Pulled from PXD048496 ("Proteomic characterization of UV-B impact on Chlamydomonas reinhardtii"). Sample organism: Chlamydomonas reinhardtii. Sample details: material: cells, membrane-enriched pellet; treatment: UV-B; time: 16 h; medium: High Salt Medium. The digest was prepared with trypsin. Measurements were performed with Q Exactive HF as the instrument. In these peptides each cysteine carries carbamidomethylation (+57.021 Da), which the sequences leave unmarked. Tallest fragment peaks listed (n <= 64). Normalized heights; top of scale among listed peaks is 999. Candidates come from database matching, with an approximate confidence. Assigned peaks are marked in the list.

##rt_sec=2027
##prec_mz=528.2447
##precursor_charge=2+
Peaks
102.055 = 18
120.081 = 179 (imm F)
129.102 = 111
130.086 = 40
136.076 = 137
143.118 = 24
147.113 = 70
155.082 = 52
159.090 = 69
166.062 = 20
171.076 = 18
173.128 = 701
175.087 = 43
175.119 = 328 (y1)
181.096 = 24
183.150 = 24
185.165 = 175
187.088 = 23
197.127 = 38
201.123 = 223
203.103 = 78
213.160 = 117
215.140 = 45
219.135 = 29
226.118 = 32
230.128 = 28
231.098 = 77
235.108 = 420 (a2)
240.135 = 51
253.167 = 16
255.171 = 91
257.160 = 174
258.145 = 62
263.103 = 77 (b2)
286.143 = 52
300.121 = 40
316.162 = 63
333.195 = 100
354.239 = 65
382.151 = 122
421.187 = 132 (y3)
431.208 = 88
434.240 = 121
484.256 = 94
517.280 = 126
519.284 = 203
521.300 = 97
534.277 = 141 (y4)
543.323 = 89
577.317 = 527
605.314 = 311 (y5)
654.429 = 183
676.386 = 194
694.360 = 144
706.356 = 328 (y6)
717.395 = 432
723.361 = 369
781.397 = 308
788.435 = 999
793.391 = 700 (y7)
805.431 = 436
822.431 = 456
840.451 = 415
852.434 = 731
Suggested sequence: DFSTAIMDR
Match confidence: secure
Modifications: none
Elemental formula: C44H70N12O16S
Calculated mass: 1054.4753 Da
Intensity explained: 22%
Backbone bonds with an ion: 6 of 8
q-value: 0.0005
Species: Chlamydomonas reinhardtii
Neutral mass: 1054.475 Da
Residues whose order the peaks leave open: D1-F2, M7-D8